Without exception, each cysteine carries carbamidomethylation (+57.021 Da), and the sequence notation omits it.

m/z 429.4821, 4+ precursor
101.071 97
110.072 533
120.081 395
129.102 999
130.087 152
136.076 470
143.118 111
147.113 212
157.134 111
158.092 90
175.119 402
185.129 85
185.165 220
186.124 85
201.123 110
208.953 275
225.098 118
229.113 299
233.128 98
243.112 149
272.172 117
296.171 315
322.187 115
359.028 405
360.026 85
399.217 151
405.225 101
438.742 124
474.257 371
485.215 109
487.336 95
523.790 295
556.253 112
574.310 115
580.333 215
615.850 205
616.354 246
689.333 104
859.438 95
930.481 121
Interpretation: PYSHALVAGIDRYPR
Assignment confidence: 0.99
Modifications: none; Chemical formula: C78H119N23O21; Mass error: +2.4 ppm; Matched intensity: 55%; Protein: Large ribosomal subunit protein eL27 (RPL27, P61353); Taxon: Homo sapiens; Order not shown by the fragments: P1-H4, G9-D11, R12-Y13
Interpreted peaks: 175.12 -> y1, 272.17 -> y2, 296.17 -> y4++, 438.74 -> y7++, 474.26 -> y8++, 523.79 -> y9++, 580.33 -> y10++, 615.85 -> y11++, 485.22 -> b4, 243.11 -> b4++, 556.25 -> b5, 158.09 -> y1-NH3, 574.31 -> y4-NH3, 689.33 -> y5-NH3, 859.44 -> y7-NH3, 930.48 -> y8-NH3, 233.13 -> a2, 157.13 -> internal-AL-CO, 185.13 -> internal-AL, 225.10 -> internal-SH, 322.19 -> internal-HAL, 110.07 -> H immonium, 136.08 -> Y immonium, 616.35 -> y11++ isotope

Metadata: In terms of species, the sample is from Homo sapiens. The sample: material: primary fibroblasts; treatment: untreated control; extract: nuclear protein fraction; method: LC-MS/MS Q Exactive, data-dependent, label-free. Enzyme: trypsin. The data were collected using HCD fragmentation.